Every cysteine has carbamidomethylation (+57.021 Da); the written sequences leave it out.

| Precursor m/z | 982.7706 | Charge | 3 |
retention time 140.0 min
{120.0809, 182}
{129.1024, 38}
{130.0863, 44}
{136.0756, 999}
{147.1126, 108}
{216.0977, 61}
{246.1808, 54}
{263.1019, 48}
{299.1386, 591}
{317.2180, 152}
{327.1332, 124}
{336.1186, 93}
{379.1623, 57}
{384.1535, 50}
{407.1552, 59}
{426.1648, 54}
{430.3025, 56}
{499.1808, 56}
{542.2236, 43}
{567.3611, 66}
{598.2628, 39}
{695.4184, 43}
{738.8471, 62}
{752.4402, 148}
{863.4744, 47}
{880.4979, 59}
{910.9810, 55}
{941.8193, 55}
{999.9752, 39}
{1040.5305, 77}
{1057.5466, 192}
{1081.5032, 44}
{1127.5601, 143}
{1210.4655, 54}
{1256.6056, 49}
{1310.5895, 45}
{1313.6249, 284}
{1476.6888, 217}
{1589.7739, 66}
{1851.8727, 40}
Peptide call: YYGDASQYFDFLYGESCQGGAHIAVK [0.99]
Chemical formula: C134H184N32O42S
Monoisotopic mass: 2945.2967 Da
Explained intensity: 92%
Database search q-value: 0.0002
Observed mass: 2945.290 Da
Ions assigned: y1 = 147.1126, y2 = 246.1808, y3 = 317.2180, y4 = 430.3025, y5 = 567.3611, y7 = 695.4184, y8 = 752.4402, y9 = 880.4979, y10 = 1040.5305, y11 = 1127.5601, y12 = 1256.6056, y13 = 1313.6249, y14 = 1476.6888, y14++ = 738.8471, y15 = 1589.7739, y17 = 1851.8727, y18++ = 999.9752, y19++ = 1081.5032, y24++ = 1310.5895, b2 = 327.1332, b3 = 384.1535, b4 = 499.1808, b10 = 1210.4655, y1-H2O = 129.1024, y1-NH3 = 130.0863, y9-NH3 = 863.4744, a2 = 299.1386, int SQ = 216.0977, int FD = 263.1019, int YGD = 336.1186, int SQY = 379.1623, int YGDA = 407.1552, int YFD = 426.1648, Imm-F = 120.0809, Imm-Y = 136.0756

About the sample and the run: Biological source: Aedes aegypti aegypti. The sample: material: eggshell from mature ovarian follicles; extract: 6 M guanidine hydrochloride extraction, gel band; time: 4 days after blood meal. For digestion, trypsin was used. MS instrument: Q Exactive Plus.